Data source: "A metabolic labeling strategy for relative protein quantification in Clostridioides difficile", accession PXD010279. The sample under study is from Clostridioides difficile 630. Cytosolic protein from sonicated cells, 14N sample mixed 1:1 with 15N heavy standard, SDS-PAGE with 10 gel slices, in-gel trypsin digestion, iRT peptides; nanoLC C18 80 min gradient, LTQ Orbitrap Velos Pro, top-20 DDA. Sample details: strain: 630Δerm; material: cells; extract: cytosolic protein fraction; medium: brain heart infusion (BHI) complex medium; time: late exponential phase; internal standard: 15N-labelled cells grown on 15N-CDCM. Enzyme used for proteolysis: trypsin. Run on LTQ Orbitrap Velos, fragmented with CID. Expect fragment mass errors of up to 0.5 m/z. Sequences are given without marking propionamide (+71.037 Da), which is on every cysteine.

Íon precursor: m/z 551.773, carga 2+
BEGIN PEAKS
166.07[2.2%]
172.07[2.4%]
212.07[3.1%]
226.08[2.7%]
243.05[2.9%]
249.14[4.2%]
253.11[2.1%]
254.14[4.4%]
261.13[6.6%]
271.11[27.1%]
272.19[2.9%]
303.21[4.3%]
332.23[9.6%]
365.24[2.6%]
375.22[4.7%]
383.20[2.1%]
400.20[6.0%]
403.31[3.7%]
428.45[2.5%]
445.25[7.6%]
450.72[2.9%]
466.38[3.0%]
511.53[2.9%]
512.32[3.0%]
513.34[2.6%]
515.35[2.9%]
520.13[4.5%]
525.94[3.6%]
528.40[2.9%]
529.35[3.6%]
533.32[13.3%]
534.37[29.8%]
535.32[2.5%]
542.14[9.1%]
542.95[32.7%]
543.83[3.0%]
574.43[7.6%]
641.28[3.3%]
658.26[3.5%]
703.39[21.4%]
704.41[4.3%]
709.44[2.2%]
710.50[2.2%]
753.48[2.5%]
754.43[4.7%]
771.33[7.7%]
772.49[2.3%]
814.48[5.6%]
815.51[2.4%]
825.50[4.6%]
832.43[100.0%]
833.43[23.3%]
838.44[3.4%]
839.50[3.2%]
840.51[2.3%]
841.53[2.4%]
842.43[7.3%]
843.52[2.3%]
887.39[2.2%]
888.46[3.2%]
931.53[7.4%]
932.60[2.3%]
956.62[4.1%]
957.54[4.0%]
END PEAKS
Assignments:
172.07: b_2
253.11: b_3-H2O
254.14: b_3-NH3
261.13: y_2
271.11: b_3
332.23: y_3
383.20: b_4-NH3
400.20: b_4
445.25: y_4
512.32: b_5-NH3
529.35: b_5
542.95: parent-H2O^2
574.43: y_5
641.28: b_6-NH3
658.26: b_6
703.39: y_6
704.41: y_6+i
754.43: b_7-NH3
771.33: b_7
772.49: b_7+i
832.43: y_7
833.43: y_7+i
842.43: b_8
843.52: b_8+i
931.53: y_8
932.60: y_8+i
Candidates, best first:
- NGVEEEIANK - high, 99%
Elemental formula: C45H75N13O19 | Theoretical neutral mass: 1101.5302 Da | Share of listed intensity explained: 65% | Cleavages seen: 7 of 9 | Measured neutral mass: 1101.531 Da | Order taken from the database: N1-G2, N9-K10